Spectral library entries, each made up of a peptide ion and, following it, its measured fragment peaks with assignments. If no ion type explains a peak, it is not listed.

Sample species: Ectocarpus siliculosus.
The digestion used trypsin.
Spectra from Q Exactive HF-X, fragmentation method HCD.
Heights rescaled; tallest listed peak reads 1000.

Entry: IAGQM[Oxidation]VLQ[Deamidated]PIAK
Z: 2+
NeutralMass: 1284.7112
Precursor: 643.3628
msms:
  - {mz: 916.5195, int: 247, label: "y8"}
  - {mz: 769.4839, int: 302, label: "y7"}
  - {mz: 670.4171, int: 377, label: "y6"}
  - {mz: 557.3322, int: 181, label: "y5"}
  - {mz: 428.2871, int: 724, label: "y4"}
  - {mz: 218.1501, int: 365, label: "y2"}
  - {mz: 201.1226, int: 176, label: "y2-NH3"}
  - {mz: 185.1286, int: 459, label: "b2"}
  - {mz: 157.1337, int: 460, label: "a2"}
  - {mz: 147.1128, int: 396, label: "y1"}
  - {mz: 130.0867, int: 219, label: "y1-NH3"}
  - {mz: 129.1024, int: 1000, label: "y1-H2O"}
  - {mz: 101.0714, int: 193, label: "imm Q"}
Est. probability: 0.99

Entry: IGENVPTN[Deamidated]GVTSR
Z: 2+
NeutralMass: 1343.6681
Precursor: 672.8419
msms:
  - {mz: 1045.5201, int: 48, label: "y10"}
  - {mz: 931.4804, int: 49, label: "y9"}
  - {mz: 832.4166, int: 1000, label: "y8"}
  - {mz: 814.3994, int: 46, label: "y8-H2O"}
  - {mz: 634.3156, int: 120, label: "y6"}
  - {mz: 519.2896, int: 167, label: "y5"}
  - {mz: 513.2670, int: 132, label: "b5"}
  - {mz: 496.2400, int: 47, label: "b5-NH3"}
  - {mz: 485.2728, int: 123, label: "a5"}
  - {mz: 416.7117, int: 66, label: "y8 2+"}
  - {mz: 414.1990, int: 117, label: "b4"}
  - {mz: 400.1827, int: 132, label: "internal GENV"}
  - {mz: 301.1145, int: 129, label: "internal GEN"}
  - {mz: 300.1568, int: 53, label: "b3"}
  - {mz: 244.0933, int: 53, label: "internal EN"}
  - {mz: 214.1180, int: 44, label: "internal NV"}
  - {mz: 186.1244, int: 61, label: "internal NV-CO"}
  - {mz: 175.1197, int: 57, label: "y1"}
  - {mz: 171.1127, int: 68, label: "b2"}
  - {mz: 102.0555, int: 83, label: "imm E"}
Est. probability: 0.99

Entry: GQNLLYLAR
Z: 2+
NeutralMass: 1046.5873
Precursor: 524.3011
msms:
  - {mz: 862.5132, int: 591, label: "y7"}
  - {mz: 748.4725, int: 231, label: "y6"}
  - {mz: 635.3881, int: 783, label: "y5"}
  - {mz: 522.3045, int: 659, label: "y4"}
  - {mz: 359.2401, int: 215, label: "y3"}
  - {mz: 300.1305, int: 373, label: "b3"}
  - {mz: 283.1041, int: 199, label: "b3-NH3"}
  - {mz: 186.0874, int: 882, label: "b2"}
  - {mz: 175.1193, int: 443, label: "y1"}
  - {mz: 169.0608, int: 464, label: "b2-NH3"}
  - {mz: 136.0758, int: 527, label: "imm Y"}
  - {mz: 86.0971, int: 1000, label: "imm L/I"}
  - {mz: 84.0450, int: 221, label: "imm Q-NH3"}
Est. probability: 0.99